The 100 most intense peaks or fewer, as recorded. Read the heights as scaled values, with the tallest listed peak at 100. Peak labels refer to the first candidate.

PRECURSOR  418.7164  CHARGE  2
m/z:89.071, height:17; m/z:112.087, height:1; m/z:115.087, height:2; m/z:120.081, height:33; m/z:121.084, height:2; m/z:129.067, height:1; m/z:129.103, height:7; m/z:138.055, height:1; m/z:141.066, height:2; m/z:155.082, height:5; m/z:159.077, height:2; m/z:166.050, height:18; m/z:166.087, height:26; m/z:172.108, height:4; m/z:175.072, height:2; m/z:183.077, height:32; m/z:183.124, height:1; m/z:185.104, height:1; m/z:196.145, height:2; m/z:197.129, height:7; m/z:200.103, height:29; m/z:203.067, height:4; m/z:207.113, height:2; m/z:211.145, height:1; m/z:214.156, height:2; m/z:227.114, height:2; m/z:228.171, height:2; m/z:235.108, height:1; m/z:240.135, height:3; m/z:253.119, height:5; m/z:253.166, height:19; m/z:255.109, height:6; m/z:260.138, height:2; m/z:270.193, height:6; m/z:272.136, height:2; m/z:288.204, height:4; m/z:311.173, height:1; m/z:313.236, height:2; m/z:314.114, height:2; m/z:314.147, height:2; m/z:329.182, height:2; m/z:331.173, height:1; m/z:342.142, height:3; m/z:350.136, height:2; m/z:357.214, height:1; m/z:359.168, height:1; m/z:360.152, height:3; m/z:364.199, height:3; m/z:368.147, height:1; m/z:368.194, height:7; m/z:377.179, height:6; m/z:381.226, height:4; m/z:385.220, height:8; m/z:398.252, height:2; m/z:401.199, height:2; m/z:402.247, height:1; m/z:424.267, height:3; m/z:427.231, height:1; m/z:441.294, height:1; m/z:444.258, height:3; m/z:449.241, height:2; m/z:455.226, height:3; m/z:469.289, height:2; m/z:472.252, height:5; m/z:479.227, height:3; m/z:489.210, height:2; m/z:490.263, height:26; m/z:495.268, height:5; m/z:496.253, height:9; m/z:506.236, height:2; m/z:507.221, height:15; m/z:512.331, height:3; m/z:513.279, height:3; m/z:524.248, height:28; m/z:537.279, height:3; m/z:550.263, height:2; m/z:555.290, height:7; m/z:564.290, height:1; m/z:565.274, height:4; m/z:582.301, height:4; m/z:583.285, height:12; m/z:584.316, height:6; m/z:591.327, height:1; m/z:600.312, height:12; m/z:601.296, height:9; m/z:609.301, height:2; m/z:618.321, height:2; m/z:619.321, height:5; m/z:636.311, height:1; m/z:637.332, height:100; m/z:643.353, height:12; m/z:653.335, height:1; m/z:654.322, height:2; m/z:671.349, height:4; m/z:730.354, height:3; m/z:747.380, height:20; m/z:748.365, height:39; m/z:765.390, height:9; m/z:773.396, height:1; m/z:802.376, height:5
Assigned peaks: 166.087 (y1 +F) | 253.119 (y2 +S) | 368.147 (y3 +D) | 524.248 (y4 +R) | 637.332 (y5 +I) | 765.390 (y6 +Q) | 200.103 (b2 +AQ) | 469.289 (b4 +IR) | 584.316 (b5 +D) | 671.349 (b6 +S) | 235.108 (y2-H2O) | 350.136 (y3-H2O) | 506.236 (y4-H2O) | 507.221 (y4-NH3) | 619.321 (y5-H2O) | 747.380 (y6-H2O) | 748.365 (y6-NH3) | 183.077 (b2-NH3) | 653.335 (b6-H2O) | 654.322 (b6-NH3) | 172.108 (a2) | 441.294 (a4) | 643.353 (a6) | 175.072 (internal-DS-CO) | 203.067 (internal-DS) | 270.193 (internal-IR) | 272.136 (internal-RD) | 359.168 (internal-RDS) | 385.220 (internal-IRD) | 398.252 (internal-QIR) | 472.252 (internal-IRDS) | 513.279 (internal-QIRD) | 112.087 (immonium R-NH3) | 120.081 (immonium F) | 121.084 (immonium F isotope)
Best candidate: AQIRDSF 99%
PTMs: none
Monoisotopic mass: 835.4188 Da
Share of listed intensity explained: 60%
Backbone bonds with an ion: 6 of 6
Protein's organism: Caenorhabditis elegans
Neutral mass: 835.418 Da

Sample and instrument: The analysed material came from Caenorhabditis elegans. Sample conditions: strain: syp-4::ha(ie29); gfp::cosa-1(meIs8); genotype: HA-tagged SYP-4, GFP-tagged COSA-1; material: meiotic nuclei from germline; time: young adult (48 hours after L1); medium: peptone-enriched nematode growth medium with E. coli OP50; treatment: bait: anti-HA antibody (SYP-4::HA); extract: anti-HA immunoprecipitation, in-gel digestion. Cleaved with chymotrypsin.